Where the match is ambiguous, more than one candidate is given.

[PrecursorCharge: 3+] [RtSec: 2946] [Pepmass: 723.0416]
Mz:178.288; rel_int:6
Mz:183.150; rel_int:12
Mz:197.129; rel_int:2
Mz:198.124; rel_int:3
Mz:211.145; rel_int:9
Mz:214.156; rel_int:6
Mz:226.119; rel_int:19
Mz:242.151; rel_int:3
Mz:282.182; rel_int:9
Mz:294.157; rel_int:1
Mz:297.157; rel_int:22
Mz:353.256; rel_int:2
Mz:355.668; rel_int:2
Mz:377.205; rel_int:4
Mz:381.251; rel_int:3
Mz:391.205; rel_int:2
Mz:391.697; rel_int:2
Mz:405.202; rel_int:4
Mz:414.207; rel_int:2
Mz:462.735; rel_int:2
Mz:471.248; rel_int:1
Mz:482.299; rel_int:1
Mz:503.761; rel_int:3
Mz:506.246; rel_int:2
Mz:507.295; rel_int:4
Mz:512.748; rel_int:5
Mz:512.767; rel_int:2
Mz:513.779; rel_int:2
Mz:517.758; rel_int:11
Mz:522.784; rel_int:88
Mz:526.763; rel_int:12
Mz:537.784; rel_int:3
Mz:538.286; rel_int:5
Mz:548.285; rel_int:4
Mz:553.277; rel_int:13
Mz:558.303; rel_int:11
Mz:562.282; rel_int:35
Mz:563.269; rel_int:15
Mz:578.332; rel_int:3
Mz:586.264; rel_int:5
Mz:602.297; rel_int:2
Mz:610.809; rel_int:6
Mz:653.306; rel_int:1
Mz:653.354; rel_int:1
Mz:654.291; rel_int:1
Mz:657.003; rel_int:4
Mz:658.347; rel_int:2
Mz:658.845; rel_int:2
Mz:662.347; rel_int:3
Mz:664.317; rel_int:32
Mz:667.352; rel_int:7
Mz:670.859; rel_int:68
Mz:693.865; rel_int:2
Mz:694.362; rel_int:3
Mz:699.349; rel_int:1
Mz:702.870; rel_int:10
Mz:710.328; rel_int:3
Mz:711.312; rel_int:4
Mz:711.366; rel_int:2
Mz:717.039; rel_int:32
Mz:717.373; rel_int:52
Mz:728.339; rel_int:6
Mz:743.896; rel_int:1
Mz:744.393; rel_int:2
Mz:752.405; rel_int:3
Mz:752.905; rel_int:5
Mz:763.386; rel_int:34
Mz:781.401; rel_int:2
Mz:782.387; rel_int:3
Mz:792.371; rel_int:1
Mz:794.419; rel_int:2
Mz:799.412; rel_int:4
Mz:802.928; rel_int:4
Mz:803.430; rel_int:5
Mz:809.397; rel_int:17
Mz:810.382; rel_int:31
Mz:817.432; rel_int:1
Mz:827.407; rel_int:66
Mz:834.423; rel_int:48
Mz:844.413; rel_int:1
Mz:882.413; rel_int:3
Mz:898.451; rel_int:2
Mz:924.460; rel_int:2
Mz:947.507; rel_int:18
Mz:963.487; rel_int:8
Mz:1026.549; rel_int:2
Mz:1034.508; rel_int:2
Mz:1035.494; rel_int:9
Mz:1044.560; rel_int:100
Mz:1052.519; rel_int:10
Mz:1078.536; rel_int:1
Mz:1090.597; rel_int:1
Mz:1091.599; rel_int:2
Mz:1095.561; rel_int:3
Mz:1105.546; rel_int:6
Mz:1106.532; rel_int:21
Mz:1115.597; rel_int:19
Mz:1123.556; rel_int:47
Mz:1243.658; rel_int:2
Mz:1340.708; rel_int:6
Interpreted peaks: [(377.205, "y3+"), (506.246, "y4+"), (563.269, "y5+"), (664.317, "y6+"), (763.386, "y7+"), (834.423, "y8+"), (947.507, "y9+"), (1044.560, "y10+"), (522.784, "y10++"), (1115.597, "y11+"), (558.303, "y11++"), (1243.658, "y12+"), (1340.708, "y13+"), (670.859, "y13++"), (817.432, "y16++"), (963.487, "y18++"), (242.151, "b2+"), (728.339, "b6+"), (827.407, "b7+"), (414.207, "b7++"), (924.460, "b8+"), (462.735, "b8++"), (1052.519, "b9+"), (526.763, "b9++"), (1123.556, "b10+"), (562.282, "b10++"), (610.809, "b11++"), (667.352, "b12++"), (702.870, "b13++"), (752.405, "b14++"), (802.928, "b15++"), (1026.549, "y10-H2O+"), (513.779, "y10-H2O++"), (662.347, "y13-NH3++"), (653.306, "b5-H2O+"), (654.291, "b5-NH3+"), (710.328, "b6-H2O+"), (711.312, "b6-NH3+"), (355.668, "b6-H2O++"), (809.397, "b7-H2O+"), (810.382, "b7-NH3+"), (405.202, "b7-H2O++"), (1034.508, "b9-H2O+"), (1035.494, "b9-NH3+"), (517.758, "b9-H2O++"), (1105.546, "b10-H2O+"), (1106.532, "b10-NH3+"), (553.277, "b10-H2O++"), (602.297, "b11-NH3++"), (658.347, "b12-H2O++"), (693.865, "b13-H2O++"), (694.362, "b13-NH3++"), (743.896, "b14-NH3++"), (794.419, "b15-NH3++"), (214.156, "a2+"), (799.412, "a7+"), (1095.561, "a10+"), (717.039, "precursor-H2O+++"), (717.373, "precursor-NH3+++"), (183.150, "int(PL-CO)"), (197.129, "int(VP)"), (198.124, "int(PQ-CO)"), (211.145, "int(PL)"), (226.119, "int(PQ)"), (282.182, "int(APL)"), (294.157, "int(HGV)"), (297.157, "int(PQA)"), (381.251, "int(PLAV)"), (482.299, "int(PLAVT)"), (507.295, "int(PQAPL)"), (578.332, "int(PQAPLA)"), (658.845, "b12-H2O++ isotope"), (744.393, "b14-NH3++ isotope"), (752.905, "b14++ isotope"), (803.430, "b15++ isotope")]
Peptide: QIYEHGVPQAPLAVTGETEK (almost certain)
Formula: C96H151N25O32 | Theoretical neutral mass: 2166.0957 Da | Share of listed intensity explained: 94% | Bond coverage: 14 of 19 | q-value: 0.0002 | Protein match: DNA gyrase subunit B (gyrB, P0AES7) | Position in protein: 143-162 | Taxon: Escherichia coli

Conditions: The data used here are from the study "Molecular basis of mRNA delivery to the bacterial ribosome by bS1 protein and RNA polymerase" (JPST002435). Taxonomy: Escherichia coli. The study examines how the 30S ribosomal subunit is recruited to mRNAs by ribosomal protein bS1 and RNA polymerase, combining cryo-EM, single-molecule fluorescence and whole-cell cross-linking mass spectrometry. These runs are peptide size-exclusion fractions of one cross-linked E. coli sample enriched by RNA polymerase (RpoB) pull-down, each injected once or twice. enzyme=trypsin. Fragmentation by HCD; spectra measured on Orbitrap Fusion Lumos.